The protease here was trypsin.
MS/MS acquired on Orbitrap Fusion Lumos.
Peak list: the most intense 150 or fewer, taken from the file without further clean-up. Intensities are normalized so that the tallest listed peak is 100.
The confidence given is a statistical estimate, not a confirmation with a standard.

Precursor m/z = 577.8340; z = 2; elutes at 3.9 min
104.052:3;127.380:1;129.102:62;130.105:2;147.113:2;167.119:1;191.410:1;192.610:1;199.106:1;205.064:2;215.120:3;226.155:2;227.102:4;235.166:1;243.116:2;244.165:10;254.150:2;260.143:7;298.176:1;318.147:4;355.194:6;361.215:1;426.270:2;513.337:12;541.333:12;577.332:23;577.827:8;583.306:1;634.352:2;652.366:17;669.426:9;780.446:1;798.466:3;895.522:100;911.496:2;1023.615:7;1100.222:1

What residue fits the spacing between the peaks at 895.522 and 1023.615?
The separation is 128.093, consistent with lysine (K) at residue mass 128.095.

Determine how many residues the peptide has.
It has 10 residues.

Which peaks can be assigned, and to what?
104.05 [imm M]; 129.10 [y1-H2O]; 130.11 [y1-H2O iso1]; 147.11 [y1]; 199.11 [internal-PE-CO]; 226.16 [y2-H2O]; 227.10 [internal-PE]; 243.12 [b2-NH3]; 244.17 [y2]; 260.14 [b2]; 298.18 [internal-PSL]; 355.19 [internal-KPE]; 426.27 [y4-H2O]; 541.33 [y5]; 652.37 [internal-PEKPSL]; 669.43 [y6]; 798.47 [y7]; 895.52 [y8]; 911.50 [b8]; 1023.62 [y9]

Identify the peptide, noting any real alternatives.
MKPEKPSLPK
Probability: 0.99
Alternative assignments: none